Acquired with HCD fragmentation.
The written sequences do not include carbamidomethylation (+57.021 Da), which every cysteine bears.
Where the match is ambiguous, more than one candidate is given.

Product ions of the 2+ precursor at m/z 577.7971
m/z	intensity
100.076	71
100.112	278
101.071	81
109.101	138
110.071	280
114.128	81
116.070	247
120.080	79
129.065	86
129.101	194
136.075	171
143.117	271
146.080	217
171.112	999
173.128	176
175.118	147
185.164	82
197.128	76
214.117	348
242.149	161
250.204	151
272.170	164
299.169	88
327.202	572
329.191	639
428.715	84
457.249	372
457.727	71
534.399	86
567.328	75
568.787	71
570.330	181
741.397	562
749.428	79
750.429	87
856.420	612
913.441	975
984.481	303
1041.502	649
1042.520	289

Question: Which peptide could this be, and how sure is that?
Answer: LGAGN[Deamidated]GNLQGPR
P(correct): 99%

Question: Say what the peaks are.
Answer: {"imm(Q)": 101.071, "internal GA": 129.065, "a2": 143.117, "b2": 171.112, "y1": 175.118, "b3": 242.149, "y2": 272.170, "b4": 299.169, "y3": 329.191, "y8++": 428.715, "y4": 457.249, "precursor-H2O++": 568.787, "y5": 570.330, "y7": 741.397, "y8": 856.420, "y9": 913.441, "y10": 984.481, "y11": 1041.502}